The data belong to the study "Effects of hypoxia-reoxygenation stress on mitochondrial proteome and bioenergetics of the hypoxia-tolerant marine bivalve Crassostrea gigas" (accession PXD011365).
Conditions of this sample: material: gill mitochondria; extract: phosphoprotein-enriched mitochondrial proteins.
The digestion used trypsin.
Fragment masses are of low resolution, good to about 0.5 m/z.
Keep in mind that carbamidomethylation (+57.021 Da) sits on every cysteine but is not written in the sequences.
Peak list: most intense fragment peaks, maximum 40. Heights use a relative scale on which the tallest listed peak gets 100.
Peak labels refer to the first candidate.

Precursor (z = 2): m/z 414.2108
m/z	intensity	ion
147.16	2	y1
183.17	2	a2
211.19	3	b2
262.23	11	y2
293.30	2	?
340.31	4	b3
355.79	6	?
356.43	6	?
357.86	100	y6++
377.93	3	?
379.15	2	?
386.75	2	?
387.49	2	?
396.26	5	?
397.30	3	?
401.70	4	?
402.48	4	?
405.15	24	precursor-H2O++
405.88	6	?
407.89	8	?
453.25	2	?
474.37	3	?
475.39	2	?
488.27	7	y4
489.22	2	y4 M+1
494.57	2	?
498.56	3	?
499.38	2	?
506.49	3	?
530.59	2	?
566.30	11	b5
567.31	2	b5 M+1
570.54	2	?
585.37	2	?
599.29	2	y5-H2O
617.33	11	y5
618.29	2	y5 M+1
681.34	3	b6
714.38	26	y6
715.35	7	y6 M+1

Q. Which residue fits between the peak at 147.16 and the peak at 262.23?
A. The residue mass of aspartate (D) is 115.03, which matches the gap of 115.07.

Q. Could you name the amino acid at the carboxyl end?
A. K (lysine).

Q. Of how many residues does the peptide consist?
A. 7 residues long.

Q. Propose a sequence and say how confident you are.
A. IPEPEDK
Match probability: 95%

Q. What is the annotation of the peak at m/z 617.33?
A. The peak at m/z 617.33 comes from y5, that is, the last 5 residues (EPEDK), charge 1+.

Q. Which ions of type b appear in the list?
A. b2, b3, b5 and b6.

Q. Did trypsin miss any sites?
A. No missed sites.